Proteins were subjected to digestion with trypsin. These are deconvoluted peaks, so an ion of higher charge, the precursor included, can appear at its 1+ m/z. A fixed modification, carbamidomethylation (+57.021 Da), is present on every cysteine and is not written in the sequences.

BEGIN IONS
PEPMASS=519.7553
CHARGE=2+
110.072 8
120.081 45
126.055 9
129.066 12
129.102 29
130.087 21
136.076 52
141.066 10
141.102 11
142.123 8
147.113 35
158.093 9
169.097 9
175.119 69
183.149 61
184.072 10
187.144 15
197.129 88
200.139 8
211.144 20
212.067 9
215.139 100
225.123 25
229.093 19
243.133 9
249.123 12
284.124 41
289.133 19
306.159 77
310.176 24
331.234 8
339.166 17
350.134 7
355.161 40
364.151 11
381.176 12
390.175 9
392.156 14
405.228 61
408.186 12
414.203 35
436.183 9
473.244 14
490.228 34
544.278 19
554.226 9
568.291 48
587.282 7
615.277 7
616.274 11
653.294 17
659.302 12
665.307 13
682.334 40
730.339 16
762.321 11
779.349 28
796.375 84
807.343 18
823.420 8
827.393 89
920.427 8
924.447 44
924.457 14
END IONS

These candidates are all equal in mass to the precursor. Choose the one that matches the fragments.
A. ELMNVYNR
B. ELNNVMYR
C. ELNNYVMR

Candidate C, ELNNYVMR. Count of matched b and y ions: 4 for A, 5 for B and 7 for C.

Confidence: almost certain
Peak labels: imm. Y 136.076; y1-NH3 158.093; y1 175.119; a2 215.139; b2-H2O 225.123; NN internal 229.093; b2 243.133; y2-NH3 289.133; y2 306.159; b3-H2O 339.166; y6-NH3++ 390.175; NNY internal 392.156; y3 405.228; y4 568.291; b5-H2O 616.274; y5-NH3 665.307; y5 682.334; y6-NH3 779.349; y6 796.375